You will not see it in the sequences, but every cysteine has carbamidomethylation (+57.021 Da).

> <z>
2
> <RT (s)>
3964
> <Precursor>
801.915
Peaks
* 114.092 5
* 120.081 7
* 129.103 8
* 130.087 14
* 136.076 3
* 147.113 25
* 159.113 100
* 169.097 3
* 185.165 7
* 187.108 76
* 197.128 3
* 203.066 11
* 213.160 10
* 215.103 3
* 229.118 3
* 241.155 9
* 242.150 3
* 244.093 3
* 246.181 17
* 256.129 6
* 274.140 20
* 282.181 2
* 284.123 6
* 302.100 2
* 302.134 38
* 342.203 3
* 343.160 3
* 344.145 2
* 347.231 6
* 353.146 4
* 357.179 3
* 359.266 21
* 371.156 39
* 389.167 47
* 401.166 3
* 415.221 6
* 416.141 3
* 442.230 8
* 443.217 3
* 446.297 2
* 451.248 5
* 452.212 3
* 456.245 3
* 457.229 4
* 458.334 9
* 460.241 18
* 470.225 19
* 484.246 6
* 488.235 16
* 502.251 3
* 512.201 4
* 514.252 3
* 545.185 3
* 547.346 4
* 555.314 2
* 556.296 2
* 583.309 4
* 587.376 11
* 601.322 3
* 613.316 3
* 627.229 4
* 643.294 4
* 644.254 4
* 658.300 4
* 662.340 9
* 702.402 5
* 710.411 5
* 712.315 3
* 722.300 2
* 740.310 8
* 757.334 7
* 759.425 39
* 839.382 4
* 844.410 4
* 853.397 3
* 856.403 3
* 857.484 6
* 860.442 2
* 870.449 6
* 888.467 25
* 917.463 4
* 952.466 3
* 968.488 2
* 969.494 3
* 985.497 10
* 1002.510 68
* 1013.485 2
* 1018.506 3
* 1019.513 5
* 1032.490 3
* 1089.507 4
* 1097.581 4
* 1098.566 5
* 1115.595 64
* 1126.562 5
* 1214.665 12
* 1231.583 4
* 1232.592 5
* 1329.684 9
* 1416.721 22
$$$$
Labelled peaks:
- 159.113: a2
- 187.108: b2
- 1002.510: y9
- 1115.595: y10
- 389.167: b4
- 371.156: b4-H2O
- 759.425: y7
- 302.134: int VSD
- 888.467: y8
- 147.113: y1
- 1416.721: y13
- 359.266: y3
- 274.140: b3
- 470.225: b5-H2O
- 460.241: a5
- 246.181: y2
- 488.235: b5
- 130.087: y1-NH3
- 1214.665: y11
- 587.376: y5
- 203.066: int SD
- 213.160: int VL
- 458.334: y4
- 1329.684: y12
- 129.103: y1-H2O
- 442.230: int DVLN
- 185.165: int VL-CO
- 870.449: y8-H2O
- 256.129: b3-H2O
- 415.221: int SDVL
- 284.123: int VSD-H2O
- 1098.566: y10-NH3
- 702.402: y6
- 583.309: b6-H2O
- 1097.581: y10-H2O
- 457.229: int DEVL
- 844.410: b8
- 244.093: int NE
- 357.179: int LNE
- 416.141: int NEGD
- 215.103: int DV
- 456.245: int VLNE
- 229.118: int EV
- 401.166: int GDEV
- 169.097: b2-H2O
- 601.322: b6
- 342.203: int EVL
- 302.100: int EGD
- 344.145: int DEV
Best candidate: SVSDVLNEGDEVLVK
Conf.: 99%
Monoisotopic mass: 1601.8148 Da
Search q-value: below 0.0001
Protein: Polyribonucleotide nucleotidyltransferase (pnp, Q1DAM1)
Protein positions: 661-675
Species: Myxococcus xanthus
Neutral mass: 1601.815 Da
Order not shown by the fragments: S1-V2
Probably mixed in: FFRPNPTGDGTTEQFYTVSIK (3+, m/z 802.40): y3 347.231, y4 446.297, b3 451.248, y5 547.346, b5 662.340, y6 710.411, b7 860.442, b8 917.463, b9 1032.490, b10 1089.507

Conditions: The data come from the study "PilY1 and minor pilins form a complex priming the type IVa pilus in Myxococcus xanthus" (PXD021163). The material is from Myxococcus xanthus DK 1622. Recorded for this sample: strain: DK1622 derivative. Enzyme: trypsin. MS instrument: Q Exactive.